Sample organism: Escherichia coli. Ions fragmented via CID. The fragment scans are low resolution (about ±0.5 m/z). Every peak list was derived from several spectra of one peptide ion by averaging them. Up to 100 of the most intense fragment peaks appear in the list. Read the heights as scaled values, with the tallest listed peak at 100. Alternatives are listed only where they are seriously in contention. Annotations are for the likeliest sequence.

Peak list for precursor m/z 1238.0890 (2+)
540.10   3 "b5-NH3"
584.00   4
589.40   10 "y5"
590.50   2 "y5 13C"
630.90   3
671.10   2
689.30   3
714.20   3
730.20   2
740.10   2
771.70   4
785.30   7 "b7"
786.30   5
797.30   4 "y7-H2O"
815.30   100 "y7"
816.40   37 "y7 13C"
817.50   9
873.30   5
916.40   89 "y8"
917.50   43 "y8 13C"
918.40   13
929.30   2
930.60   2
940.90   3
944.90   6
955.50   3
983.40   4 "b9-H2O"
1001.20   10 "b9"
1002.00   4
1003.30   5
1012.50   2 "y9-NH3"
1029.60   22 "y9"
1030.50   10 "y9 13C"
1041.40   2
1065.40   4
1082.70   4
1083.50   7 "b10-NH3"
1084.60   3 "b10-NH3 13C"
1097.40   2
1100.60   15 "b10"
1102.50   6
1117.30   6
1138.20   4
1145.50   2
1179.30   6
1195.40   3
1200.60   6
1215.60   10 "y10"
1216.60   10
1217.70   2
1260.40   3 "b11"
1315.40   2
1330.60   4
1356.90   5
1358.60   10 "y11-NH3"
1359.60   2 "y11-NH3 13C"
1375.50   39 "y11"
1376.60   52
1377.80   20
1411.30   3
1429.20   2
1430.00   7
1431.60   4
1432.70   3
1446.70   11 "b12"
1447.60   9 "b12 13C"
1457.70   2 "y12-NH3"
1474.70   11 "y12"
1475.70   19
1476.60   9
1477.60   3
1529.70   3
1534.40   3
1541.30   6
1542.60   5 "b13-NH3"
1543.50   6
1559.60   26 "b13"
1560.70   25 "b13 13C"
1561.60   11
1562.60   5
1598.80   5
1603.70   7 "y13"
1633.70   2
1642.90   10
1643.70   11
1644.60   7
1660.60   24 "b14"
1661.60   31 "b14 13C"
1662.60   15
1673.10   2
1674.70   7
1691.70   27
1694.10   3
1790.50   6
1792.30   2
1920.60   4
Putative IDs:
1. ALQEDEVSEVC(+57.02)WLTPEEITAR (90%)
Modified residues: carbamidomethylation on C11
Chemical formula: C106H167N27O39S
Monoisotopic mass: 2474.1635 Da
Cleavages seen: 9 of 20
Residues whose order the peaks leave open: A1-V7, P15-E16, E17-R21